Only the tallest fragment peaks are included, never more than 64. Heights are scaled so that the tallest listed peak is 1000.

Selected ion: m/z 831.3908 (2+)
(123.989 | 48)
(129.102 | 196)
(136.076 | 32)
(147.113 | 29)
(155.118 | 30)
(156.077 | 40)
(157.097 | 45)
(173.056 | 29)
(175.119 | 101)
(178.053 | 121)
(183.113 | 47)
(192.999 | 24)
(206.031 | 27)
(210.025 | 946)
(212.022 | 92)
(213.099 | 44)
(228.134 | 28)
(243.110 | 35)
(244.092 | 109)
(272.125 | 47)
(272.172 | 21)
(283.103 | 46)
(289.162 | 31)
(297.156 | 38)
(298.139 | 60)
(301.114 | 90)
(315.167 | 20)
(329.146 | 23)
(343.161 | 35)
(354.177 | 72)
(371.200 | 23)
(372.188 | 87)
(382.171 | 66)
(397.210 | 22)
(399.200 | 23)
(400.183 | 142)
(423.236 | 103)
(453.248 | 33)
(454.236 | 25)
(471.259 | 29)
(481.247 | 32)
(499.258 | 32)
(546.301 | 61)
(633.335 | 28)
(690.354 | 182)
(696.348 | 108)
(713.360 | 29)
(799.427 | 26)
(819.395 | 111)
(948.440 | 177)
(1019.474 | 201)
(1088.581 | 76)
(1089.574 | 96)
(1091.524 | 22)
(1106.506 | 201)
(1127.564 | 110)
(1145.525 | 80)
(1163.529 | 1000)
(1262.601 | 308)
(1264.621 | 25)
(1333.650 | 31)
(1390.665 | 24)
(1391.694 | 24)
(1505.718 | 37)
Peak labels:
y1 +R 175.119
y2 +N 289.162
y5 +GSI 546.301
y6 +S 633.335
y7 +G 690.354
y8 +E 819.395
y9 +E 948.440
y10 +A 1019.474
y11 +S 1106.506
y12 +G 1163.529
y13 +V 1262.601
y14 +A 1333.650
y15 +G 1390.665
b2 +GV 157.097
b3 +N(deam) 272.125
b4 +G 329.146
b5 +A 400.183
b6 +V 499.258
y12-H2O 1145.525
b5-H2O 382.171
b6-H2O 481.247
a2 129.102
a5 372.188
a6 471.259
internal N(deam)G 173.056
internal IN 228.134
internal N(deam)GA 244.092
internal SIN-H2O 297.156
internal SIN 315.167
internal VN(deam)GA 343.161
Best hit: GVN(deam)GAVGSAEEGSGSINR, high, 99%
Modifications: deamidation on N3
Chemical formula: C65H108N22O29
Precursor mass error: +1.1 ppm
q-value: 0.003
From protein: Uncharacterized protein (MELA_02082, A0A564ZLG0)
Location: 91-108
Protein's organism: Candidatus Methylomirabilis
Order not shown by the fragments: G1-V2, G14-I16

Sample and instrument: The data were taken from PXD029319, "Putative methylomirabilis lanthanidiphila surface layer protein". Organism of origin: Candidatus Methylomirabilis lanthanidiphila. Conditions of this sample: material: enriched S-layer patches from bioreactor enrichment culture; medium: nitrite mineral medium with methane; extract: S-layer enrichment (SDS boiling, ultracentrifugation). Digestion protease: trypsin. The instrument in this experiment was Q Exactive.